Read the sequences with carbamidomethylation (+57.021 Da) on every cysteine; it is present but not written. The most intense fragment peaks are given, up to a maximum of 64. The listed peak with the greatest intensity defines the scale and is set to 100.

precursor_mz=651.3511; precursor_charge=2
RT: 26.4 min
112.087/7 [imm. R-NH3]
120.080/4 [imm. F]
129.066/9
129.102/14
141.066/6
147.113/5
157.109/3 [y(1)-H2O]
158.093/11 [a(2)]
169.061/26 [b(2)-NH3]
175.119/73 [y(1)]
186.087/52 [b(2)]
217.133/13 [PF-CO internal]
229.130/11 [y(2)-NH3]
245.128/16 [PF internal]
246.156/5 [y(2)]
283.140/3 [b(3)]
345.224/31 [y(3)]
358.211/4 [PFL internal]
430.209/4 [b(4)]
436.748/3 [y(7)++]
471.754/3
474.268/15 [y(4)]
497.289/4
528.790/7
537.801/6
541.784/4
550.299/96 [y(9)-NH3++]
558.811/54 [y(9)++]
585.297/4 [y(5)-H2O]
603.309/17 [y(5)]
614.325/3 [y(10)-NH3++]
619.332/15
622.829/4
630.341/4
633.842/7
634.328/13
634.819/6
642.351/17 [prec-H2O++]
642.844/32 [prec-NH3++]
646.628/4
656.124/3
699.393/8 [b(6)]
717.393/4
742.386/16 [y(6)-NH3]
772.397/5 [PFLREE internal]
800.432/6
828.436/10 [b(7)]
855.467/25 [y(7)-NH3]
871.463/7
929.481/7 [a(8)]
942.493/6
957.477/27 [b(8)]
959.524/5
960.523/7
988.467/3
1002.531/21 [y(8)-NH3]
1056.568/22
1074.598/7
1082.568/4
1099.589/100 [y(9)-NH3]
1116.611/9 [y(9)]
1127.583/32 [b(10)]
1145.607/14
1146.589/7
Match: GQPFLREEVAR - 0.99
PTMs: none; Formula: C57H92N18O17; Theoretical neutral mass: 1300.6888 Da; Mass error: -0.9 ppm; Share of listed intensity explained: 79%; Backbone bonds with an ion: 8 of 10; Observed mass: 1300.688 Da; Stretches of unproven order: G1-Q2, L5-R6

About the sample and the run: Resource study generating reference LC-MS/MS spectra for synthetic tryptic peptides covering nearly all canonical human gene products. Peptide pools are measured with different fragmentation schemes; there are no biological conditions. Recorded for this sample: run type: standard. Fragmentation by HCD. These are synthetic peptides, not a digest.